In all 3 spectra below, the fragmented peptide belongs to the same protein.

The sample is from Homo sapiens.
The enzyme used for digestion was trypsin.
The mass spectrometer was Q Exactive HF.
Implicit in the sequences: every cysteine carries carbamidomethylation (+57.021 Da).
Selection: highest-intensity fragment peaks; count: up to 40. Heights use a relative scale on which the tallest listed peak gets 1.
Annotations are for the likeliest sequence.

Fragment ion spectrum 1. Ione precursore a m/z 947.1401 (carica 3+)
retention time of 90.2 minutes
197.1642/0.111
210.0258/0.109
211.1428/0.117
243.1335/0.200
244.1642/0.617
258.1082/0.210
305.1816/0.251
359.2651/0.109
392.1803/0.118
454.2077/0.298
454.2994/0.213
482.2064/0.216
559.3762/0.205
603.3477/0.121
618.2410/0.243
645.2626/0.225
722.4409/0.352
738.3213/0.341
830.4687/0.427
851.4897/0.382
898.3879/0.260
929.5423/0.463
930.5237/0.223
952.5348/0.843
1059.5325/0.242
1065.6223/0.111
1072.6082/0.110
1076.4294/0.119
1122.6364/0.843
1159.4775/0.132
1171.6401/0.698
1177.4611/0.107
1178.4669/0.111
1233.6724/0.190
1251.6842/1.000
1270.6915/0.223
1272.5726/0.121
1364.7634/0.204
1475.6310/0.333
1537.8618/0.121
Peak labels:
int IE 243.1335
y3 359.2651
a5 454.2077
b5 482.2064
y5 559.3762
b6 645.2626
y6 722.4409
y7 851.4897
y8 952.5348
y9 1065.6223
b10 1076.4294
y10 1122.6364
b11-H2O 1159.4775
b11 1177.4611
b11 M+1 1178.4669
y11-H2O 1233.6724
y11 1251.6842
b12-H2O 1272.5726
y12 1364.7634
b14 1475.6310
Possible sequences:
* YGGGFYSTQDTINAIEGLTEYSLLVK	almost certain

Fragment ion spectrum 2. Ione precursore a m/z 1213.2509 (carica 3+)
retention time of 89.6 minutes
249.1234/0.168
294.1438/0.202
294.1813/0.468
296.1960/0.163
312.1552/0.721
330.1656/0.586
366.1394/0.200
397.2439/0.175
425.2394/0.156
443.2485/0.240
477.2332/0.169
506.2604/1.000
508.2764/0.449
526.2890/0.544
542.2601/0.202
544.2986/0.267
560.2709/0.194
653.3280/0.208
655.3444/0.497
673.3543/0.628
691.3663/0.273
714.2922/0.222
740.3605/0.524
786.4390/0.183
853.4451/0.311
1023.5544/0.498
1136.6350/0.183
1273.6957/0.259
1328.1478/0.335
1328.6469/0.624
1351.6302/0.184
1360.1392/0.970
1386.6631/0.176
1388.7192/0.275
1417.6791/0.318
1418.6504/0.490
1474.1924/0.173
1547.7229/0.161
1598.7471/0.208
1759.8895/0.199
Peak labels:
int TF 249.1234
y2 294.1813
b3-H2O 312.1552
b3 330.1656
b4-H2O 425.2394
b4 443.2485
int TFID 477.2332
y4 506.2604
b5-H2O 526.2890
b5 544.2986
y5 653.3280
b6-H2O 673.3543
b6 691.3663
y6 740.3605
b7-H2O 786.4390
y7 853.4451
y9 1023.5544
y10 1136.6350
y11 1273.6957
y24-CH4SO²⁺ 1328.1478
y24-CH4SO²⁺ M+1 1328.6469
y24-NH3²⁺ 1351.6302
y24²⁺ 1360.1392
y12 1388.7192
y26²⁺ 1474.1924
y27²⁺ 1547.7229
y15 1759.8895
Possible sequences:
* ETVLTFIDPEGSEVDM[+15.9949]VEEIDHIGIISFPDFK	almost certain

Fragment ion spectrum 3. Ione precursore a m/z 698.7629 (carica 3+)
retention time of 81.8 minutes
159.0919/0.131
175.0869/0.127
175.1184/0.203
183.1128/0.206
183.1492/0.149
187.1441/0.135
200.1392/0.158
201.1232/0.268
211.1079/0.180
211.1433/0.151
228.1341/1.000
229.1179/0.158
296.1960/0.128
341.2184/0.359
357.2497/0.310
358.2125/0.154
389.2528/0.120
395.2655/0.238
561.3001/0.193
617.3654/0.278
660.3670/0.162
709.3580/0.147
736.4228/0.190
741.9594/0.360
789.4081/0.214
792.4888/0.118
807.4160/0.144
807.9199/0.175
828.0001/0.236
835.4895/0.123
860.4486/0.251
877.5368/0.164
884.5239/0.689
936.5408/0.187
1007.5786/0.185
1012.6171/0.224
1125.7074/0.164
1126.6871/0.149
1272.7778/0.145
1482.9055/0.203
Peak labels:
int PL-CO 183.1492
a2 200.1392
b2-NH3 211.1079
int PL 211.1433
b2 228.1341
b3 341.2184
y3 357.2497
int PLF 358.2125
int FLK 389.2528
y5 617.3654
y13²⁺ 741.9594
y14²⁺ 792.4888
y15²⁺ 828.0001
y16²⁺ 877.5368
y8 884.5239
y9 1012.6171
y10 1125.7074
y11 1272.7778
y13 1482.9055
Possible sequences:
* LNLVATPLFLKPGIPYPIK	almost certain

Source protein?
Complement C5 (C5, P01031).